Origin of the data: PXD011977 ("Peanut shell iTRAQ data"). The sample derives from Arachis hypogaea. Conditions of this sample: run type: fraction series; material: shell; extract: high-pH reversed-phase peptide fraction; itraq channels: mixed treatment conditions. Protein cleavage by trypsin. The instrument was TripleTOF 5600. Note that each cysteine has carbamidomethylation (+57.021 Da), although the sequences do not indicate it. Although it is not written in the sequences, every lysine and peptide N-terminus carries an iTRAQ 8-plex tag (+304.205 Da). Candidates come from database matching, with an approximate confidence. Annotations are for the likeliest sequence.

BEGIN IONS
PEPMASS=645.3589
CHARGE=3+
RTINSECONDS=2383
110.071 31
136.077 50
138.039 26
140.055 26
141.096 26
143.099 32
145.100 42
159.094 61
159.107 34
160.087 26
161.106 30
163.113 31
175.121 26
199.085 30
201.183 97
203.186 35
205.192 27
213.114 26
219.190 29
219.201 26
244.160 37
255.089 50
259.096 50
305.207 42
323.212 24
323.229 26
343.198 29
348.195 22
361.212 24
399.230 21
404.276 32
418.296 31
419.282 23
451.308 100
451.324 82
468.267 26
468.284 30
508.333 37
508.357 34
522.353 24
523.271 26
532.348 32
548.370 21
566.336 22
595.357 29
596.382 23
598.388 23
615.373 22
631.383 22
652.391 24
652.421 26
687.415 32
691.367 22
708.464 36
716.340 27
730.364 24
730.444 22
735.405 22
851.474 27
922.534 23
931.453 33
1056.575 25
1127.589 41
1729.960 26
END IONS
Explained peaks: 451.324 -> y1; 508.333 -> y2; 708.464 -> y4; 404.276 -> y5++; 468.284 -> b1; 652.391 -> b3; 1127.589 -> b8; 136.077 -> imm(Y)
Suggested sequence: YLASMEGAVLSGK
How sure: good
Formula: C72[13C]14H144N20[15N]2O25S | Bond coverage: 6 of 12 | Neutral mass: 1933.055 Da | Order not shown by the fragments: L2-A3, S4-A8, L10-S11